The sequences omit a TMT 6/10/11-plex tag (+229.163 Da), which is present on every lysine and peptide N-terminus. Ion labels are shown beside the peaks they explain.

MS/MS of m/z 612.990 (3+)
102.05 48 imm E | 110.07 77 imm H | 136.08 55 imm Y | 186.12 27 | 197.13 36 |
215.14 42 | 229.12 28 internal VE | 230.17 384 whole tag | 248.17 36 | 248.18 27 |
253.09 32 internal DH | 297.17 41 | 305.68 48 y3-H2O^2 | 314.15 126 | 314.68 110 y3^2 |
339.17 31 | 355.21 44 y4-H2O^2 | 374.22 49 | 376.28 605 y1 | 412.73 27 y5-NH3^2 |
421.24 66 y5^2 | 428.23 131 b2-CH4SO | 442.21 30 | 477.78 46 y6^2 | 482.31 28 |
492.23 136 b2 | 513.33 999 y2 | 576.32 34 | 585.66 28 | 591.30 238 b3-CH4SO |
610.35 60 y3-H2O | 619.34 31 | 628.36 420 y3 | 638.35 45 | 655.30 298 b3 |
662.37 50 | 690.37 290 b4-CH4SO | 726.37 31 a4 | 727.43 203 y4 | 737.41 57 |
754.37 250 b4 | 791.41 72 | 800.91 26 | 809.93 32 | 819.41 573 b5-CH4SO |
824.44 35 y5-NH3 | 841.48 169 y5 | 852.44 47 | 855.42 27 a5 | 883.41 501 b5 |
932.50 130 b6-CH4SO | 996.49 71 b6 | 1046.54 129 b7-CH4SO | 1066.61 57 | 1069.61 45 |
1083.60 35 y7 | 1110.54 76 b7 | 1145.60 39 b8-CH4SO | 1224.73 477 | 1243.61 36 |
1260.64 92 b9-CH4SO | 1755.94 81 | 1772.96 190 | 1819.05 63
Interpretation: M(ox)DYVEINVDHK (confidence 0.99)
Formula: C75[13C]8H131N17[15N]2O25S; Theoretical neutral mass: 1835.9493 Da; Explained intensity: 78%; Cleavages seen: 9 of 10; Species: Canis lupus; Order taken from the database: M1-D2

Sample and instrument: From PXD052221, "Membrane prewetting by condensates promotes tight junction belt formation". Sample species: Canis lupus familiaris. Conditions of this sample: strain: MDCK-II. The protein sample was treated with trypsin for digestion. Instrument | Orbitrap Fusion Lumos.